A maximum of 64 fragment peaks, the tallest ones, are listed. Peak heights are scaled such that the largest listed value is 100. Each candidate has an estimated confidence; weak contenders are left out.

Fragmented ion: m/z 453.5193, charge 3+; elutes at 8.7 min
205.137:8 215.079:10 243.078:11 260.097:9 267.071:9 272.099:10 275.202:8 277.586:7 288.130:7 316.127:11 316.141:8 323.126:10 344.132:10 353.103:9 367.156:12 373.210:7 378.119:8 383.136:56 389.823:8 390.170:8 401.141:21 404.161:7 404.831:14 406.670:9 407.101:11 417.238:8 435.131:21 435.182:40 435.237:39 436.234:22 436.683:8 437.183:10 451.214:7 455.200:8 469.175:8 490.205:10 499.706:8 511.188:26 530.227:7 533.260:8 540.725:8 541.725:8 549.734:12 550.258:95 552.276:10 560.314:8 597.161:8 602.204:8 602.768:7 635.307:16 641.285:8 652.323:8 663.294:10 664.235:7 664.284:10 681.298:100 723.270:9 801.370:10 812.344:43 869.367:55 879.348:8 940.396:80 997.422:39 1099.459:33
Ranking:
- EMTGAGMMDC[Carbamidomethyl]KK (prob. 99%)
PTMs: carbamidomethylation on C10
Chemical formula: C52H91N15O19S4
Precursor error: -10.1 ppm
Bonds covered: 9 of 11
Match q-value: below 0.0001
Measured neutral mass: 1357.536 Da
Fragment assignments: 243.078 [b2-H2O] | 275.202 [y2] | 344.132 [b3-H2O] | 401.141 [b4-H2O] | 406.670 [y6 2+] | 407.101 [MDC[Carbamidomethyl] internal] | 435.131 [GMMD internal] | 435.182 [y7 2+] | 435.237 [y3] | 490.205 [b5] | 540.725 [y10-H2O 2+] | 549.734 [y10 2+] | 550.258 [y4] | 663.294 [y5-H2O] | 664.284 [y5-NH3] | 681.298 [y5] | 812.344 [y6] | 869.367 [y7] | 940.396 [y8] | 997.422 [y9]

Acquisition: Protease for the digest: trypsin.